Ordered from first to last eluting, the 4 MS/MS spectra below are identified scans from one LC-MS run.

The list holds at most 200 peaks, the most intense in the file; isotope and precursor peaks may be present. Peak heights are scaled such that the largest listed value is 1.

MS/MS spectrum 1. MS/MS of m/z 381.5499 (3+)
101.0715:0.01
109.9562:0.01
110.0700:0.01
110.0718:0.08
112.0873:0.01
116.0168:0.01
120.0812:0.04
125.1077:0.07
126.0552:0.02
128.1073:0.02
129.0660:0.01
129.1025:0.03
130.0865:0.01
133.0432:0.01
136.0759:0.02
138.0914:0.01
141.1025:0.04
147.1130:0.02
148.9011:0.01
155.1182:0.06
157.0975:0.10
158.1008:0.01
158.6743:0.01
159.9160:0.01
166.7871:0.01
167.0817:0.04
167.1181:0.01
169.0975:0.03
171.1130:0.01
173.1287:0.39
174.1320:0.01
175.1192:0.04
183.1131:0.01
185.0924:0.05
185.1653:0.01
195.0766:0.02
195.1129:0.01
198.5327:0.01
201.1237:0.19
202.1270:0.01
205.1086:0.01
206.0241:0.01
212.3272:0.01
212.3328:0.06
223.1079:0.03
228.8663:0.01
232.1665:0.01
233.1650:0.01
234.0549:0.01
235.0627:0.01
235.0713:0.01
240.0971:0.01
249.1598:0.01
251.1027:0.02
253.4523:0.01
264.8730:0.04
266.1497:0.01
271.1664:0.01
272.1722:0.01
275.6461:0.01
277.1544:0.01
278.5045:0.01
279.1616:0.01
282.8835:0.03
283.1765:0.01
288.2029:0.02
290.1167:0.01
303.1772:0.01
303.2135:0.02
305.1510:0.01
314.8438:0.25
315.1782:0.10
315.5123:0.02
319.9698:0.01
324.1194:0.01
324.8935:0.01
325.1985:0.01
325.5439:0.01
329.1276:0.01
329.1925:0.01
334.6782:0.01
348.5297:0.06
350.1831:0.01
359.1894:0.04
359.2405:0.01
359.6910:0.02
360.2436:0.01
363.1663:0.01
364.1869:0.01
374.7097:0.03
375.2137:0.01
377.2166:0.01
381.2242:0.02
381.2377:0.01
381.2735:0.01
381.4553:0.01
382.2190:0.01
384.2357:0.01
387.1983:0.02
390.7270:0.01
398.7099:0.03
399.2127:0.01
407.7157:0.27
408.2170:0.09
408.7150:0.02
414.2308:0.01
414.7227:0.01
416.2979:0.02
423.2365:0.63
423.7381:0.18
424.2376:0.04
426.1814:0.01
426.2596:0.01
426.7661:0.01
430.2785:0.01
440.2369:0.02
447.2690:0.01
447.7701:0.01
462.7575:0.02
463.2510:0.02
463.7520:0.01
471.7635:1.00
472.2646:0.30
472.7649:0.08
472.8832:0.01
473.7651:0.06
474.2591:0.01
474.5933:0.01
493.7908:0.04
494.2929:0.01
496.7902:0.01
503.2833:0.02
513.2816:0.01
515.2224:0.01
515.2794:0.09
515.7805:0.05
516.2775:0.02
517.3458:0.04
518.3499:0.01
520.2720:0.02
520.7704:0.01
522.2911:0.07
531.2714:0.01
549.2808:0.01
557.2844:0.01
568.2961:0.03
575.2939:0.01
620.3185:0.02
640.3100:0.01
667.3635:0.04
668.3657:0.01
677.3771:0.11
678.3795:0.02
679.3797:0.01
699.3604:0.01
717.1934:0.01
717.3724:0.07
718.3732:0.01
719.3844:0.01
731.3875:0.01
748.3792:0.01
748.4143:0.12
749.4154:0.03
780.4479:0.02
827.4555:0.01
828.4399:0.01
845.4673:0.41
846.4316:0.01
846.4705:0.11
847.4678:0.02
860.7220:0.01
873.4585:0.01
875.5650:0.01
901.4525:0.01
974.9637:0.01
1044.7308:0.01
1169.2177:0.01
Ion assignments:
147.1130 → y(1) +K
303.2135 → y(2) +R
416.2979 → y(3) +L
517.3458 → y(4) +T
677.3771 → y(5) +C(cam)
748.4143 → y(6) +A
374.7097 → y(6) 2+
845.4673 → y(7) +P
423.2365 → y(7) 2+
471.7635 → y(8) 2+ +P
314.8438 → y(8) 3+
515.2794 → y(9) 2+ +S
201.1237 → b(2) +LS
129.1025 → y(1)-H2O
130.0865 → y(1)-NH3
731.3875 → y(6)-NH3
827.4555 → y(7)-H2O
828.4399 → y(7)-NH3
414.2308 → y(7)-H2O 2+
414.7227 → y(7)-NH3 2+
462.7575 → y(8)-H2O 2+
463.2510 → y(8)-NH3 2+
183.1131 → b(2)-H2O
377.2166 → b(4)-H2O
173.1287 → a(2)
141.1025 → PA-CO internal
157.0975 → SP-CO internal
167.0817 → SP-H2O internal
167.1181 → PP-CO internal
169.0975 → PA internal
185.0924 → SP internal
195.1129 → PP internal
266.1497 → PPA internal
329.1276 → PAC(cam) internal
426.1814 → PPAC(cam) internal
531.2714 → C(cam)TLR internal
640.3100 → PPAC(cam)TL internal
699.3604 → PAC(cam)TLR internal
112.0873 → imm. R-NH3
133.0432 → imm. C(cam)
158.1008 → SP-CO internal 13C
174.1320 → a(2) 13C
202.1270 → b(2) 13C
315.1782 → y(8) 3+ 13C
315.5123 → y(8) 3+ 13C2
375.2137 → y(6) 2+ 13C
423.7381 → y(7) 2+ 13C
424.2376 → y(7) 2+ 13C2
463.7520 → y(8)-NH3 2+ 13C
472.2646 → y(8) 2+ 13C
472.7649 → y(8) 2+ 13C2
515.7805 → y(9) 2+ 13C
516.2775 → y(9) 2+ 13C2
518.3499 → y(4) 13C
678.3795 → y(5) 13C
679.3797 → y(5) 13C2
749.4154 → y(6) 13C
846.4705 → y(7) 13C
847.4678 → y(7) 13C2
Sequence: LSPPAC(cam)TLRK
Assignment confidence: firm
Mods: carbamidomethylation on C6
Elemental formula: C49H87N15O14S
Explained intensity: 70%
Cleavages seen: 9 of 9
Protein's organism: Homo sapiens

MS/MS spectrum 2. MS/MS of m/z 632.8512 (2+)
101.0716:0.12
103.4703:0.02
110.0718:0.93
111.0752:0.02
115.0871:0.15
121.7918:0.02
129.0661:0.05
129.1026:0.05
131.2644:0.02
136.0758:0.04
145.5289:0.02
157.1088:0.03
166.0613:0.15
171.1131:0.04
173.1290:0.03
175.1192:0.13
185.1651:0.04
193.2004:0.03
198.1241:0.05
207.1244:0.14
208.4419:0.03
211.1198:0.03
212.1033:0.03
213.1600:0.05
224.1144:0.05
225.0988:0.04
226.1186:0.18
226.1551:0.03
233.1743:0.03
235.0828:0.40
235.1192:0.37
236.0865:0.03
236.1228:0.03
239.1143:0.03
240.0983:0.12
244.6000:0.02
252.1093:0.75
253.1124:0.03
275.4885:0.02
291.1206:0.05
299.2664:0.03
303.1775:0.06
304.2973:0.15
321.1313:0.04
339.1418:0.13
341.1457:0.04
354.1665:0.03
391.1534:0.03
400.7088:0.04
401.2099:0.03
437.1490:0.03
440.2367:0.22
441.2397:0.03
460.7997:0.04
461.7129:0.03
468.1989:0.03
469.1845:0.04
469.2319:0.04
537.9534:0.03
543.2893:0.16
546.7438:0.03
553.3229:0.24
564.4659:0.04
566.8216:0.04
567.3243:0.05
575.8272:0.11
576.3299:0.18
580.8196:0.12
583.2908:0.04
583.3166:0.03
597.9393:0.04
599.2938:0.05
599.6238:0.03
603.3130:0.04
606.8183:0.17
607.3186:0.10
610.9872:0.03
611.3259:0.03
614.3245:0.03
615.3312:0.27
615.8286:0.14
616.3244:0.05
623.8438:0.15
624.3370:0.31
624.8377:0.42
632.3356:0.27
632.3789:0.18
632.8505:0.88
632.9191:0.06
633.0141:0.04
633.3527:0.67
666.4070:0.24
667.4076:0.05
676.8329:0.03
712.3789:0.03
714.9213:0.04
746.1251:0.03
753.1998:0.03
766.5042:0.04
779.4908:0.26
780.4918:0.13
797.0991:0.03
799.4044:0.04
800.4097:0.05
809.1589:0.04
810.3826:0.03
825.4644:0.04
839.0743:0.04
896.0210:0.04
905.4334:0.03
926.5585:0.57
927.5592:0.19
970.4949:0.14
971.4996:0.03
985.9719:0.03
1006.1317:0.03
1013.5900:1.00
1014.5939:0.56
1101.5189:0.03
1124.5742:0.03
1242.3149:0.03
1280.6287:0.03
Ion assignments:
175.1192 → y(1) +R
303.1775 → y(2) +Q
440.2367 → y(3) +H
553.3229 → y(4) +I
666.4070 → y(5) +L
779.4908 → y(6) +L
926.5585 → y(7) +F
1013.5900 → y(8) +S
575.8272 → y(9) 2+ +H
252.1093 → b(2) +NH
339.1418 → b(3) +S
599.2938 → b(5) +FL
712.3789 → b(6) +L
825.4644 → b(7) +I
157.1088 → y(1)-H2O
566.8216 → y(9)-H2O 2+
235.0828 → b(2)-NH3
321.1313 → b(3)-H2O
468.1989 → b(4)-H2O
469.1845 → b(4)-NH3
224.1144 → a(2)
623.8438 → precursor-H2O 2+
624.3370 → precursor-NH3 2+
632.8505 → precursor 2+
225.0988 → HS internal
101.0716 → imm. Q
110.0718 → imm. H
111.0752 → imm. H 13C
236.0865 → b(2)-NH3 13C
253.1124 → b(2) 13C
441.2397 → y(3) 13C
567.3243 → y(9)-H2O 2+ 13C
624.8377 → precursor-NH3 2+ 13C
633.3527 → precursor 2+ 13C
667.4076 → y(5) 13C
780.4918 → y(6) 13C
927.5592 → y(7) 13C
1014.5939 → y(8) 13C
Sequence: NHSFLLIHQR
Assignment confidence: firm
Mods: none
Elemental formula: C57H89N19O14
Explained intensity: 63%
Cleavages seen: 9 of 9
Protein's organism: Homo sapiens

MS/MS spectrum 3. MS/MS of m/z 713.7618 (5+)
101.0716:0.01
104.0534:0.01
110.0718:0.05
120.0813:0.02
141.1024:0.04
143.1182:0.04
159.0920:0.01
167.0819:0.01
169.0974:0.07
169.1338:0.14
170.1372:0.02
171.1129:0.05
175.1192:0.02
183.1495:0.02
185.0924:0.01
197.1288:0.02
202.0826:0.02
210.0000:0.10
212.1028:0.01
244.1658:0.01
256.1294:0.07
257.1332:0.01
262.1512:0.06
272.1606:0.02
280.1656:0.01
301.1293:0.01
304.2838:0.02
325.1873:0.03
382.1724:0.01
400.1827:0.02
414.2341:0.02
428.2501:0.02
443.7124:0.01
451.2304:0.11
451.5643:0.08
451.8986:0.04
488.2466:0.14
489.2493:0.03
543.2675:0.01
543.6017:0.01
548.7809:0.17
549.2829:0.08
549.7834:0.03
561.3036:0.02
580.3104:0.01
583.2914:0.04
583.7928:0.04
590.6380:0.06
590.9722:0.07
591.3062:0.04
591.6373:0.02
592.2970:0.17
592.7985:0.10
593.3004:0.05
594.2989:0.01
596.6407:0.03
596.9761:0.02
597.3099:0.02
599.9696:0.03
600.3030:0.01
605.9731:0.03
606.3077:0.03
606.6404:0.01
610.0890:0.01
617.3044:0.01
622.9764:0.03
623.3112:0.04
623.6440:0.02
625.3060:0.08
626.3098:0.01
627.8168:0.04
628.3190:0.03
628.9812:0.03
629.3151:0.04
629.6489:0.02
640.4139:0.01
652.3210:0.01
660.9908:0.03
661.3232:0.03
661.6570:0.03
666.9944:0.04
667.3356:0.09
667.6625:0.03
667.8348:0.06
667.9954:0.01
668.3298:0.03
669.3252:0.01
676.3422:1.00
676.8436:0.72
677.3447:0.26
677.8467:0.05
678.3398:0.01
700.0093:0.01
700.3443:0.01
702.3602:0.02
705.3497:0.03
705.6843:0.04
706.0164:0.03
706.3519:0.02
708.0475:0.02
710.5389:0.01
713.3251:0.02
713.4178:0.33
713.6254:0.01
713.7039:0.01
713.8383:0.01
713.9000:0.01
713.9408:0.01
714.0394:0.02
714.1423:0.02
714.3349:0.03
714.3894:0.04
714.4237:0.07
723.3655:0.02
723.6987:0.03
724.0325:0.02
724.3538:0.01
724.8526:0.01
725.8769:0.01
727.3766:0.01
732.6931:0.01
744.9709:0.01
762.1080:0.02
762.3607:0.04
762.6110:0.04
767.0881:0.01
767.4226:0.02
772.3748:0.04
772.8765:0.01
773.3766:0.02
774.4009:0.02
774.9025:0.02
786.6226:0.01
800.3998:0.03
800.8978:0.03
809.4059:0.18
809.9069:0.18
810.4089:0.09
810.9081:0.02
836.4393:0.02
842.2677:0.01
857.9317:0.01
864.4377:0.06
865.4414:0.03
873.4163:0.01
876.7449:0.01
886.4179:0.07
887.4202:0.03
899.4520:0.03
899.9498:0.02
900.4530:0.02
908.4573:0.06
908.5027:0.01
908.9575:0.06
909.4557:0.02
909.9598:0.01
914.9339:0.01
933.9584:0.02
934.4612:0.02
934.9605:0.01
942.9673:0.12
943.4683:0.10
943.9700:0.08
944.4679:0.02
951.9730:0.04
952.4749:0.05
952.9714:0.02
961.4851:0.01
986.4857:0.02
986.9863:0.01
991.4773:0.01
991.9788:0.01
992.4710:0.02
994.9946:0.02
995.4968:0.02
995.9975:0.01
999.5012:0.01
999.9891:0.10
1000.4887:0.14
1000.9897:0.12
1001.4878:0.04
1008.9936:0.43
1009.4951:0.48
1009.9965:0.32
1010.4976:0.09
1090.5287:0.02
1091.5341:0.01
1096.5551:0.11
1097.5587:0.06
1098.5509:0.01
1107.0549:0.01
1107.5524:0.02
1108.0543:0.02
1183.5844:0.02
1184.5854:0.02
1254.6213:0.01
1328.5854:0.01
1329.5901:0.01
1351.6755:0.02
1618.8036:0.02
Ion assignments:
175.1192 → y(1) +R
262.1512 → y(2) +S
488.2466 → y(4) +PE
625.3060 → y(5) +H
772.3748 → y(6) +F
886.4179 → y(7) +N
443.7124 → y(7) 2+
999.5012 → y(8) +I
1096.5551 → y(9) +P
548.7809 → y(9) 2+
1183.5844 → y(10) +S
592.2970 → y(10) 2+
1254.6213 → y(11) +A
627.8168 → y(11) 2+
1351.6755 → y(12) +P
676.3422 → y(12) 2+
451.2304 → y(12) 3+
725.8769 → y(13) 2+ +V
774.4009 → y(14) 2+ +P
171.1129 → b(2) +GI
272.1606 → b(3) +T
414.2341 → b(5) +AA
561.3036 → b(6) +F
809.4059 → b(15) 2+
857.9317 → b(16) 2+ +P
908.4573 → b(17) 2+ +T
605.9731 → b(17) 3+
951.9730 → b(18) 2+ +S
1008.9936 → b(19) 2+ +N
705.3497 → b(20) 3+ +P
1107.0549 → b(21) 2+ +V
583.2914 → y(10)-H2O 2+
667.3356 → y(12)-H2O 2+
325.1873 → b(4)-H2O
800.3998 → b(15)-H2O 2+
899.4520 → b(17)-H2O 2+
942.9673 → b(18)-H2O 2+
999.9891 → b(19)-H2O 2+
1000.4887 → b(19)-NH3 2+
143.1182 → a(2)
244.1658 → a(3)
141.1024 → PA-CO internal
167.0819 → SP-H2O internal
169.0974 → PA internal
169.1338 → PV-CO internal
185.0924 → SP internal
197.1288 → PV internal
202.0826 → SN internal
212.1028 → NP internal
256.1294 → PAS internal
301.1293 → HY internal
400.1827 → NPTS internal
580.3104 → PASPIN internal
101.0716 → imm. Q
110.0718 → imm. H
120.0813 → imm. F
170.1372 → PV-CO internal 13C
257.1332 → PAS internal 13C
451.5643 → y(12) 3+ 13C
451.8986 → y(12) 3+ 13C2
489.2493 → y(4) 13C
549.2829 → y(9) 2+ 13C
549.7834 → y(9) 2+ 13C2
583.7928 → y(10)-H2O 2+ 13C
592.7985 → y(10) 2+ 13C
593.3004 → y(10) 2+ 13C2
606.3077 → b(17) 3+ 13C
606.6404 → b(17) 3+ 13C2
626.3098 → y(5) 13C
628.3190 → y(11) 2+ 13C
667.8348 → y(12)-H2O 2+ 13C
676.8436 → y(12) 2+ 13C
677.3447 → y(12) 2+ 13C2
677.8467 → y(12) 2+ 13C3
705.6843 → b(20) 3+ 13C
706.0164 → b(20) 3+ 13C2
706.3519 → b(20) 3+ 13C3
773.3766 → y(6) 13C
774.9025 → y(14) 2+ 13C
800.8978 → b(15)-H2O 2+ 13C
809.9069 → b(15) 2+ 13C
810.4089 → b(15) 2+ 13C2
810.9081 → b(15) 2+ 13C3
887.4202 → y(7) 13C
899.9498 → b(17)-H2O 2+ 13C
900.4530 → b(17)-H2O 2+ 13C2
908.9575 → b(17) 2+ 13C
909.4557 → b(17) 2+ 13C2
909.9598 → b(17) 2+ 13C3
943.4683 → b(18)-H2O 2+ 13C
943.9700 → b(18)-H2O 2+ 13C2
944.4679 → b(18)-H2O 2+ 13C3
952.4749 → b(18) 2+ 13C
952.9714 → b(18) 2+ 13C2
1000.9897 → b(19)-NH3 2+ 13C
1001.4878 → b(19)-NH3 2+ 13C2
1009.4951 → b(19) 2+ 13C
1009.9965 → b(19) 2+ 13C2
1010.4976 → b(19) 2+ 13C3
1097.5587 → y(9) 13C
1107.5524 → b(21) 2+ 13C
1108.0543 → b(21) 2+ 13C2
1184.5854 → y(10) 13C
Sequence: GITAAFKPTSQHYTNPTSNPVPASPINFHPESR isolated at M+1
Assignment confidence: good
Mods: none
Elemental formula: C159H239N45O49
Explained intensity: 78%
Cleavages seen: 21 of 32
Protein's organism: Homo sapiens

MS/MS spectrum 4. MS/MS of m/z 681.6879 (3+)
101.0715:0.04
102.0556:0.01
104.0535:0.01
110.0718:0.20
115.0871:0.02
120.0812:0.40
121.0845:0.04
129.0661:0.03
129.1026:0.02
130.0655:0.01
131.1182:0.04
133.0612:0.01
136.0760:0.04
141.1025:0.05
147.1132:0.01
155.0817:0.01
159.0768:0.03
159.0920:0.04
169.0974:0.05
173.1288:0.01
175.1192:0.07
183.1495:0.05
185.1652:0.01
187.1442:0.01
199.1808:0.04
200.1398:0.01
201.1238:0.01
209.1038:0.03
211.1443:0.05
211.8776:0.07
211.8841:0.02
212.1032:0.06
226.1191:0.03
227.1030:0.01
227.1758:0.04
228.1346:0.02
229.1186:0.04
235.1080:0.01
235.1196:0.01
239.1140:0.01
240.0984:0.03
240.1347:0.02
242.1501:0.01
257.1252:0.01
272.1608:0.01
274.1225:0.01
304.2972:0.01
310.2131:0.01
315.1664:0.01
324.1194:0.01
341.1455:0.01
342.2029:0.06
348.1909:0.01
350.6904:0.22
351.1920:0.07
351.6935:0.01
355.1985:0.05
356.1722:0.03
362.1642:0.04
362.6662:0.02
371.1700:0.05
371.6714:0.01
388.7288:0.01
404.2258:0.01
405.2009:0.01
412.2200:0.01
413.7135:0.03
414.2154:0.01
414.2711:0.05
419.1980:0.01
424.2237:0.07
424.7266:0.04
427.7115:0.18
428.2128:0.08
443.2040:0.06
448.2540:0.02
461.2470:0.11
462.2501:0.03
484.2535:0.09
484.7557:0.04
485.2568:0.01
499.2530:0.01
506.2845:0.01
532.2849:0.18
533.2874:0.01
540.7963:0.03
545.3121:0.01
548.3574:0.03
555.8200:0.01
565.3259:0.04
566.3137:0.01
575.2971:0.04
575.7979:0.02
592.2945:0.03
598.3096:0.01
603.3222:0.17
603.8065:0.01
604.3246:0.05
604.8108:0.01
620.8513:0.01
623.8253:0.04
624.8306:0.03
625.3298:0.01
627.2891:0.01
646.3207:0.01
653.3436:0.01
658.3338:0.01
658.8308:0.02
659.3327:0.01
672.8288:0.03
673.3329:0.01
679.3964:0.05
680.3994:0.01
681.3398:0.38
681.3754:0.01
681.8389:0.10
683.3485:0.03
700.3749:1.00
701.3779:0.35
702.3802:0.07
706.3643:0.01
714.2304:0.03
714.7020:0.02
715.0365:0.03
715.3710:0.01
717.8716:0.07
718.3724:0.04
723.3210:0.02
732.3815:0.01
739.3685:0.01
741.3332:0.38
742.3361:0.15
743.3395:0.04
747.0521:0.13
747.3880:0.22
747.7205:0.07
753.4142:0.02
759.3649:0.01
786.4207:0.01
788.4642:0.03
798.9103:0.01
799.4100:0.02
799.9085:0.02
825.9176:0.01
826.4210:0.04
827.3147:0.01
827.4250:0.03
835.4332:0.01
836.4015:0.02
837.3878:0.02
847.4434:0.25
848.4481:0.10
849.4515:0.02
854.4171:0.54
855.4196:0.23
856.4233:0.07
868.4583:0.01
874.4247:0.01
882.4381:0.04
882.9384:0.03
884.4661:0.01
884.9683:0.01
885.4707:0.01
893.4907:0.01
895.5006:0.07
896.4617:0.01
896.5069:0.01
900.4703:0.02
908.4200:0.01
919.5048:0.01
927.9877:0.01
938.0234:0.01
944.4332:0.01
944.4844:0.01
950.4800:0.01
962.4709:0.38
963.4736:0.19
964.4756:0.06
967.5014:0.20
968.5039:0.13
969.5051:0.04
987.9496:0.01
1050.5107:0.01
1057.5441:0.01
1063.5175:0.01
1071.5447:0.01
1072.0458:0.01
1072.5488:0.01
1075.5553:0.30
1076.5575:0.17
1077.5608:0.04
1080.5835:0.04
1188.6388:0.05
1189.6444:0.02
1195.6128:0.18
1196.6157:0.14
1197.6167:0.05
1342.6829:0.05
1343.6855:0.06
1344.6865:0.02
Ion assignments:
175.1192 → y(1) +R
404.2258 → y(4) +SAA
461.2470 → y(5) +G
532.2849 → y(6) +A
603.3222 → y(7) +A
700.3749 → y(8) +P
350.6904 → y(8) 2+
847.4434 → y(9) +F
424.2237 → y(9) 2+
962.4709 → y(10) +D
1075.5553 → y(11) +L
1188.6388 → y(12) +I
209.1038 → b(2) +AH
356.1722 → b(3) +F
443.2040 → b(4) +S
627.2891 → b(6) +PS
741.3332 → b(7) +N
371.1700 → b(7) 2+
854.4171 → b(8) +I
427.7115 → b(8) 2+
967.5014 → b(9) +I
484.2535 → b(9) 2+
1080.5835 → b(10) +L
540.7963 → b(10) 2+
1195.6128 → b(11) +D
598.3096 → b(11) 2+
1342.6829 → b(12) +F
683.3485 → y(8)-NH3
1057.5441 → y(11)-H2O
835.4332 → y(17)-NH3 2+
723.3210 → b(7)-H2O
362.1642 → b(7)-H2O 2+
836.4015 → b(8)-H2O
837.3878 → b(8)-NH3
419.1980 → b(8)-NH3 2+
950.4800 → b(9)-NH3
826.4210 → a(8)
101.0715 → AG-CO internal
129.0661 → AG internal
141.1025 → PA-CO internal
159.0768 → SA internal
169.0974 → PA internal
199.1808 → II-CO internal
200.1398 → NI-CO internal
201.1238 → LD-CO internal
227.1758 → II internal
228.1346 → NI internal
229.1186 → LD internal
235.1080 → FS internal
240.1347 → PAA internal
315.1664 → SNI internal
342.2029 → ILD internal
412.2200 → PSNI internal
110.0718 → imm. H
120.0812 → imm. F
121.0845 → imm. F 13C
351.1920 → y(8) 2+ 13C
351.6935 → y(8) 2+ 13C2
362.6662 → b(7)-H2O 2+ 13C
371.6714 → b(7) 2+ 13C
424.7266 → y(9) 2+ 13C
428.2128 → b(8) 2+ 13C
462.2501 → y(5) 13C
484.7557 → b(9) 2+ 13C
485.2568 → b(9) 2+ 13C2
533.2874 → y(6) 13C
604.3246 → y(7) 13C
701.3779 → y(8) 13C
702.3802 → y(8) 13C2
742.3361 → b(7) 13C
743.3395 → b(7) 13C2
827.4250 → a(8) 13C
848.4481 → y(9) 13C
849.4515 → y(9) 13C2
855.4196 → b(8) 13C
856.4233 → b(8) 13C2
963.4736 → y(10) 13C
964.4756 → y(10) 13C2
968.5039 → b(9) 13C
969.5051 → b(9) 13C2
1076.5575 → y(11) 13C
1077.5608 → y(11) 13C2
1189.6444 → y(12) 13C
1196.6157 → b(11) 13C
1197.6167 → b(11) 13C2
1343.6855 → b(12) 13C
1344.6865 → b(12) 13C2
Sequence: AHFSPSNIILDFPAAGSAAR isolated at M+1
Assignment confidence: good
Mods: none
Elemental formula: C92H140N26O27
Explained intensity: 73%
Cleavages seen: 15 of 19
Protein's organism: Homo sapiens

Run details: Taxonomy: Homo sapiens. Protease for the digest: trypsin. The peptide ions were fragmented by HCD.